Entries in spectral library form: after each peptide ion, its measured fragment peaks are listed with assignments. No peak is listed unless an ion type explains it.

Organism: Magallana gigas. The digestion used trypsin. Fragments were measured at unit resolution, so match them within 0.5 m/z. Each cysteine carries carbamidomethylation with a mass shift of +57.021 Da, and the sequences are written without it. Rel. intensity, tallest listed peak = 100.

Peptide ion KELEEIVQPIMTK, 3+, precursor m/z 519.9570
```text
295.36   16 <y5++>
359.37   13 <y6++>
371.93   13 <b6++>
379.17   6 <y3+>
408.91   26 <y7++>
421.43   57 <b7++>
476.53   13 <b8-H2O++>
485.38   85 <b8++>
589.39   100 <y5+>
629.41   15 <b5+>
655.99   10 <b11++>
700.43   9 <y6-NH3+>
706.59   9 <b12++ or y12-H2O++>
717.44   47 <y6+>
718.39   12 <y6+ 13C>
742.44   62 <b6+>
743.45   17 <b6+ 13C>
816.49   7 <y7+>
841.49   22 <b7+>
842.51   7 <b7+ 13C>
969.43   7 <b8+>
```
P(correct): 99%